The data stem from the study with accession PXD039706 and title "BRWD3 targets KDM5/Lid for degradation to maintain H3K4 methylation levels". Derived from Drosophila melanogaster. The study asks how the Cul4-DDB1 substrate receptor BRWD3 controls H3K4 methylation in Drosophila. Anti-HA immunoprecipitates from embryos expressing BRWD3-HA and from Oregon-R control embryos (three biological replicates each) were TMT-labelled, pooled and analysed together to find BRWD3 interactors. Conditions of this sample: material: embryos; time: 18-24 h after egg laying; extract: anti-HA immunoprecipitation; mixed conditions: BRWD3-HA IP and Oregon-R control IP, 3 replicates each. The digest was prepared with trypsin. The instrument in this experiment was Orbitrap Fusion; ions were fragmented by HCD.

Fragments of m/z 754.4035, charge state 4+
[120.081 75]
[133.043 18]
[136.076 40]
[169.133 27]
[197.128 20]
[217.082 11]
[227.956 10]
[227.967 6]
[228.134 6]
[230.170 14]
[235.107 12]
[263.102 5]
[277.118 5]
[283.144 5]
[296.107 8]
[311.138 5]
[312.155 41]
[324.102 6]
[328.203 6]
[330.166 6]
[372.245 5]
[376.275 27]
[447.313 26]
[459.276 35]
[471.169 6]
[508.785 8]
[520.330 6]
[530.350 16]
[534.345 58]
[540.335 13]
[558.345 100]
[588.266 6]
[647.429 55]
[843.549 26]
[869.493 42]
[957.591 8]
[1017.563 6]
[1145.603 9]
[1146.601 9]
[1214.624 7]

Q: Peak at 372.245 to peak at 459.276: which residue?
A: The gap amounts to 87.031; the matching residue is serine (S) at residue mass 87.032.

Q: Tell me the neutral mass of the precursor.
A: 3013.585 Da, obtained as 4 × (m/z − 1.00728).

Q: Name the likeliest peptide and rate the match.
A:
1. (tmt)-AASVPVDFEC(cam)YFLSEINPVLSAK(tmt) [confident]

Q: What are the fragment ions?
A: 120.081 immonium F | 133.043 immonium C(cam) | 136.076 immonium Y | 169.133 int VP-CO | 197.128 int VP | 217.082 int SE | 228.134 int IN | 230.170 whole tag | 235.107 int DF-CO | 263.102 int DF | 277.118 int FE | 283.144 int YF-CO | 296.107 int C(cam)Y-CO | 311.138 int YF | 312.155 int PVD | 324.102 int C(cam)Y | 330.166 int LSE | 372.245 b2 | 376.275 y1 | 447.313 y2 | 459.276 b3 | 471.169 int C(cam)YF | 530.350 a4 | 534.345 y3 | 540.335 b4-H2O | 558.345 b4 | 588.266 int PVDFE | 647.429 y4 | 843.549 y6 | 869.493 b7 | 957.591 y7 | 1145.603 b9 | 1146.601 b9 13C

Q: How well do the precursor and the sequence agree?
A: The calculated m/z comes out at 754.4042, for an error of -0.9 ppm.

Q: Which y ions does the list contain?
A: y1, y2, y3, y4, y6 and y7.